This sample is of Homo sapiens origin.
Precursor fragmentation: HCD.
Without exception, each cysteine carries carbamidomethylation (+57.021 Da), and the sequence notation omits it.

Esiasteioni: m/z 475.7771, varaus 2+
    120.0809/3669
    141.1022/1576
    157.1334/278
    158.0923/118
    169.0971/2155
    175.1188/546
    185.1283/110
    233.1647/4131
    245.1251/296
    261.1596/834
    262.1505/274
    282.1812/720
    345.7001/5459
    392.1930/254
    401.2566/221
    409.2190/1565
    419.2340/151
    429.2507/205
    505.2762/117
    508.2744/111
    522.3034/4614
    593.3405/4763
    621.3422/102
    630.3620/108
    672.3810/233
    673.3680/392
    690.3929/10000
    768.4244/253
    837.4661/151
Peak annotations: y1 (175.12), y2 (262.15), y3 (409.22), y4 (522.30), y5 (593.34), y6 (690.39), y6++ (345.70), y7 (837.47), y7++ (419.23), b2 (261.16), b4 (429.25), y1-NH3 (158.09), y2-NH3 (245.13), y3-NH3 (392.19), y4-NH3 (505.28), y6-H2O (672.38), y6-NH3 (673.37), a2 (233.16), a4 (401.26), internal-PA-CO (141.10), internal-AL-CO (157.13), internal-PA (169.10), internal-AL (185.13), internal-PAL (282.18), F immonium (120.08)
Matches:
1. LFPALFSR, probability 99%
PTMs: none
Calculated monoisotopic mass: 949.5385 Da
Precursor error: +1.2 ppm
Matched intensity: 99%
From protein: Multiple inositol polyphosphate phosphatase 1 (MINPP1, Q9UNW1)
Protein positions: 164-171
Organism: Homo sapiens
Order taken from the database: none